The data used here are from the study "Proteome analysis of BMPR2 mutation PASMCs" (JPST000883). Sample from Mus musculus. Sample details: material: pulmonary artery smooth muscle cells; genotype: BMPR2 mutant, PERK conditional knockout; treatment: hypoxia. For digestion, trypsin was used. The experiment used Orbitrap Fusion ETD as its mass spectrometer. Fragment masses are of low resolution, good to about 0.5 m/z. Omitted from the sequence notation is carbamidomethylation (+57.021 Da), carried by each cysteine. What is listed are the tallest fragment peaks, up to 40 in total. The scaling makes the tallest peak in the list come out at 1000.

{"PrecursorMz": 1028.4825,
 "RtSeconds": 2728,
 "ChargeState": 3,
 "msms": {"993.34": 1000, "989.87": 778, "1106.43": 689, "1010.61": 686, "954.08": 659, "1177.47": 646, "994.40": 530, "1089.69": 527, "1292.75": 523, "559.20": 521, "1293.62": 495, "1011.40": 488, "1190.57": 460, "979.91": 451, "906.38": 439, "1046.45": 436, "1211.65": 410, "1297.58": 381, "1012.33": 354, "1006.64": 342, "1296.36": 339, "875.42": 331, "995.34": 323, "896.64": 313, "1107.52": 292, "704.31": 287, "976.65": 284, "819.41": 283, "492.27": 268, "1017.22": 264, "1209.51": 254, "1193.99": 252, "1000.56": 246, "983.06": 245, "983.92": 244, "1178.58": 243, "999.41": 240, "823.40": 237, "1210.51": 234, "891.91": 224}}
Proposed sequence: AINEAYKEDYHKSLEDALSSDTSGHFR (fairly high, 90%)
PTMs: none | Chemical formula: C133H199N37O48 | Calculated monoisotopic mass: 3082.4268 Da | Mass error: -0.4 ppm | Backbone bonds with an ion: 9 of 26 | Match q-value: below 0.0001 | Precursor neutral mass: 3082.426 Da
Annotated peaks: 704.31 = y6, 819.41 = y7, 906.38 = y8, 993.34 = y9, 1106.43 = y10, 1177.47 = y11, 875.42 = y16^2+, 1211.65 = y21^2+, 896.64 = b15^2+, 954.08 = b16^2+, 989.87 = b17^2+, 1046.45 = b18^2+, 1089.69 = b19^2+, 1190.57 = b21^2+, 823.40 = b14-NH3^2+ or b14-H2O^2+, 994.40 = y9 13C, 1107.52 = y10 13C, 1178.58 = y11 13C